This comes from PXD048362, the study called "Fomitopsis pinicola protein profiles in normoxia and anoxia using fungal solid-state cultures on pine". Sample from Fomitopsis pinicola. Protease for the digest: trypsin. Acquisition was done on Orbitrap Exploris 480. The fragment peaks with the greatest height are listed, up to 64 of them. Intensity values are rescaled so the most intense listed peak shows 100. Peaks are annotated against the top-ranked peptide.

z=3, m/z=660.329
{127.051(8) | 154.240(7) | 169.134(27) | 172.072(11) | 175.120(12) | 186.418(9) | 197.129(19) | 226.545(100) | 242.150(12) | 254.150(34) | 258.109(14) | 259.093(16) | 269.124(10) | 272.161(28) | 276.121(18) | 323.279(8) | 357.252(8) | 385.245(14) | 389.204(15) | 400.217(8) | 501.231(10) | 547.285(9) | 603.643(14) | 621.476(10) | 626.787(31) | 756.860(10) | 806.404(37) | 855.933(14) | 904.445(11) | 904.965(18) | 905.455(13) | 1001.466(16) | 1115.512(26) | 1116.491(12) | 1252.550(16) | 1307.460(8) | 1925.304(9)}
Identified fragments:
175.120 y1
547.285 y4
1001.466 y10
501.231 y10++
1115.512 y12
1252.550 y13
626.787 y13++
756.860 y15++
806.404 y16++
855.933 y17++
904.445 y18++
172.072 b2
269.124 b3
Match: GNPVVFLHGGPGGGADEKDR
Confidence in the match: 90%
Mods: none
Formula: C85H131N27O28
Calculated monoisotopic mass: 1977.9657 Da
Share of listed intensity explained: 33%
Backbone bonds with an ion: 9 of 19
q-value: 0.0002